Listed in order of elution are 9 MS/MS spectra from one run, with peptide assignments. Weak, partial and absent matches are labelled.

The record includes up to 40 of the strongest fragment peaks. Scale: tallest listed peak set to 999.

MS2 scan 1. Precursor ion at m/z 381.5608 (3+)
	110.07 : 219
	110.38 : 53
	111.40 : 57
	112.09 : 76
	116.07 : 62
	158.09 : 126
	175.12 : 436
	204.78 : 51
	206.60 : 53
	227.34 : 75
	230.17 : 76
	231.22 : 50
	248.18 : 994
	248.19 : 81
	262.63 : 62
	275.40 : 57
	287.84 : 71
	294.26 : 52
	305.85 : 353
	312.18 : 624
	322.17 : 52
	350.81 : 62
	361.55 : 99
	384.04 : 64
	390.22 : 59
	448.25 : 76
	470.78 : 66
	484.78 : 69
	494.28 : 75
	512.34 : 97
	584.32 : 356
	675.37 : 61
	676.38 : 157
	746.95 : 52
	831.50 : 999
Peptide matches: not identified

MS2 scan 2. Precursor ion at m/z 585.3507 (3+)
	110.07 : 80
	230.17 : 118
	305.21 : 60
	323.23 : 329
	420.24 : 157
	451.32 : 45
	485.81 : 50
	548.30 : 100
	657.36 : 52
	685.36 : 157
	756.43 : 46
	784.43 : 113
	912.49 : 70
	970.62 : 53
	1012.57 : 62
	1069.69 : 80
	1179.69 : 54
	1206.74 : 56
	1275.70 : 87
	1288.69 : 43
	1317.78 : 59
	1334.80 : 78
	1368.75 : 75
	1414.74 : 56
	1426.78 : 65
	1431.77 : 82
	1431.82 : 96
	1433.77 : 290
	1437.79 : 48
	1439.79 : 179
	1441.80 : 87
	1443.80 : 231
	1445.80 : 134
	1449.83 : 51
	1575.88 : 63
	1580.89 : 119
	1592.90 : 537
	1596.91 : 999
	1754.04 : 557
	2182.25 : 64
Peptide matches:
* (+304.21)-ENHEK(+304.21)GK(+304.21) [low, 40%]
Peak assignments: {"y1": 451.32, "y4": 1069.69, "y5": 1206.74, "b2": 548.30, "b3": 685.36, "a3": 657.36, "precursor": 1754.04, "imm. H": 110.07, "intact tag": 305.21}

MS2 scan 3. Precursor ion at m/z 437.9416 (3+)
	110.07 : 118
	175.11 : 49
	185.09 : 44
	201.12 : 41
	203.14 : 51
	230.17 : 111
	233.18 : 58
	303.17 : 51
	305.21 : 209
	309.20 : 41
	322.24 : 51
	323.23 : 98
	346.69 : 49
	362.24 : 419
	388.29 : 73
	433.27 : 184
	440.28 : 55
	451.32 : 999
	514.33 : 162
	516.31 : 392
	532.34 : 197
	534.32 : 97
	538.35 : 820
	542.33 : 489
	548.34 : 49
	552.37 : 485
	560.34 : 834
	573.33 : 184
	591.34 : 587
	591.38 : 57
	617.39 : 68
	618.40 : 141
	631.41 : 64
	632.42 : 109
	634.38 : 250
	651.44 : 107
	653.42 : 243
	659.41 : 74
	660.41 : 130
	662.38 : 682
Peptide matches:
* (+304.21)-GPTVTTK(+304.21) [high, 85%]
PTMs: a TMTpro tag on the N-terminus and a TMTpro tag on K7
Precursor error: -1.9 ppm
Stretches of unproven order: P2-T3
Peak assignments: {"y1": 451.32, "y2": 552.37, "y3": 653.42, "b1": 362.24, "b3": 560.34, "b4": 659.41, "b3-H2O": 542.33, "a3": 532.34, "a4": 631.41, "int TV": 201.12, "intact tag": 305.21}

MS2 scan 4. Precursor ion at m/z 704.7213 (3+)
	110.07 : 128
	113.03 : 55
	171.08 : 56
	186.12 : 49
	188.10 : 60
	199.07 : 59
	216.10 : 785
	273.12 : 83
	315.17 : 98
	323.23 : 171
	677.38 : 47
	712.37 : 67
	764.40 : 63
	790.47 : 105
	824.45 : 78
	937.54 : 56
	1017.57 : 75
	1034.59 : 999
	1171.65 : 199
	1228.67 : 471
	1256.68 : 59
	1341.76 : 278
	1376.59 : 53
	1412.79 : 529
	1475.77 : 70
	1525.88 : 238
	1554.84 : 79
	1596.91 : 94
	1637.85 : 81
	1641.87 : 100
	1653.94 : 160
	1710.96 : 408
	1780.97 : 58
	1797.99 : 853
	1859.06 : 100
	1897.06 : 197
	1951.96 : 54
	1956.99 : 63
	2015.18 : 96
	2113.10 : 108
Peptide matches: unknown

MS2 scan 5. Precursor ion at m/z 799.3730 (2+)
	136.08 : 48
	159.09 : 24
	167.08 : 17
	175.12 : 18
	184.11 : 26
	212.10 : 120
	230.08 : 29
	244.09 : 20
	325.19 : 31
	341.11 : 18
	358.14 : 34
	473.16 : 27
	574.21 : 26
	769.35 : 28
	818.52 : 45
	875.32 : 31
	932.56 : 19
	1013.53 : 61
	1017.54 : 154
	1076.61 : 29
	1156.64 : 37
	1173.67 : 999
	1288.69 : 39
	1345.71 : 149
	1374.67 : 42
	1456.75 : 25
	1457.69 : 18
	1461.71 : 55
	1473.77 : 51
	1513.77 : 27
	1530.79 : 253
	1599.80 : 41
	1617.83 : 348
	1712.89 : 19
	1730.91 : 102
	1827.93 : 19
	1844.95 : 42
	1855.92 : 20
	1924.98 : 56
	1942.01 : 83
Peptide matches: unassigned

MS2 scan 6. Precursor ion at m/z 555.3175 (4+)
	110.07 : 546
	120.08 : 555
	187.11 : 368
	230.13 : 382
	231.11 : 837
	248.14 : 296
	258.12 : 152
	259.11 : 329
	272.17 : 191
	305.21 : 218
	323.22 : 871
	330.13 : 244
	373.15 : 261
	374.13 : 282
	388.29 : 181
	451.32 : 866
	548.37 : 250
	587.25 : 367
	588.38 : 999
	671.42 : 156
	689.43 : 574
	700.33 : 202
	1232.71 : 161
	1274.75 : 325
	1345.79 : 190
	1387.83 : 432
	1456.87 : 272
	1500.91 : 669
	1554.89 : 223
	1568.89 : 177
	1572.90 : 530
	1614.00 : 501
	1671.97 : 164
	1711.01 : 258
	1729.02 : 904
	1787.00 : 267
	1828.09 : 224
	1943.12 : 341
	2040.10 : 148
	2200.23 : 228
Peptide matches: no peptide assigned

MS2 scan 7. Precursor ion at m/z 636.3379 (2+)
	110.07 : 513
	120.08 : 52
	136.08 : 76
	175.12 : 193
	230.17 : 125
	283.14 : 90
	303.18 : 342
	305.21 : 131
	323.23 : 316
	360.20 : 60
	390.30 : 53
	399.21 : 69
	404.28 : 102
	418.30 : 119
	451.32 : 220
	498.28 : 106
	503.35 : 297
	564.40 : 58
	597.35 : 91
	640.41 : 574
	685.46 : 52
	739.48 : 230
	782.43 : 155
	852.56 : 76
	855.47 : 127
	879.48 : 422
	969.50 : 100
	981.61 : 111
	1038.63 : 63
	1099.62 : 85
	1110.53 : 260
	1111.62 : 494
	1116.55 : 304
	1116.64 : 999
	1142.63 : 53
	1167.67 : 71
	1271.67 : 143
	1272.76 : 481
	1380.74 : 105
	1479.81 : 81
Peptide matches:
* (+304.21)-LYSWDQR [very low, 35%]
Peak assignments: {"y1": 175.12, "y2": 303.18, "b1": 418.30, "b5": 969.50, "a1": 390.30, "a3": 640.41, "precursor": 1271.67, "imm. Y": 136.08, "intact tag": 305.21}

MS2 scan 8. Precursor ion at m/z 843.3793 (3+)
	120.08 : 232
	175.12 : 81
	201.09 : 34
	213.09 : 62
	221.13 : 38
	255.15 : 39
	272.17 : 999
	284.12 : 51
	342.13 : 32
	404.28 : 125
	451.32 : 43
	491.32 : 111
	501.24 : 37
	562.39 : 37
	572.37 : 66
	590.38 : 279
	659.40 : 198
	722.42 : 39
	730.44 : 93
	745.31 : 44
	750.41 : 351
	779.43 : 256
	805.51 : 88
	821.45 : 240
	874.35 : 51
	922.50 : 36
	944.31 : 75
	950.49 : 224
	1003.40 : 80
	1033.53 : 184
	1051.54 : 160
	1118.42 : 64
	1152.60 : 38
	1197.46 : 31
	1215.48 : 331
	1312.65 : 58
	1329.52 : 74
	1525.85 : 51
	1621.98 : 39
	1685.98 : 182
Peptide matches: none found

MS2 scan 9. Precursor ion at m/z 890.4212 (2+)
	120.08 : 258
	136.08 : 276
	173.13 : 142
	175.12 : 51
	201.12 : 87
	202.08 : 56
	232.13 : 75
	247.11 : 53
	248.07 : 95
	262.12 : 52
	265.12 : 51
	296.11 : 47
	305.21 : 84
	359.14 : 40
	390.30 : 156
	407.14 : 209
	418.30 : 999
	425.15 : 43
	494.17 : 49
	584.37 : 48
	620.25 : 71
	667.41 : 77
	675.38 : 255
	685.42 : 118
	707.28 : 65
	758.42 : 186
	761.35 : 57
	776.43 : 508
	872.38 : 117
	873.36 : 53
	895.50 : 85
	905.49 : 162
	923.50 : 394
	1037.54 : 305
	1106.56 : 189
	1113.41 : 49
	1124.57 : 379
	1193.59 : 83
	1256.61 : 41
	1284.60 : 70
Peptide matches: unassigned

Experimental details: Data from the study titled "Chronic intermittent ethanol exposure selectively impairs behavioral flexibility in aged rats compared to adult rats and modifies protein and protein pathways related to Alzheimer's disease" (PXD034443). Species: Rattus norvegicus. Proteolytic enzyme: trypsin. Which instrument? Q Exactive HF.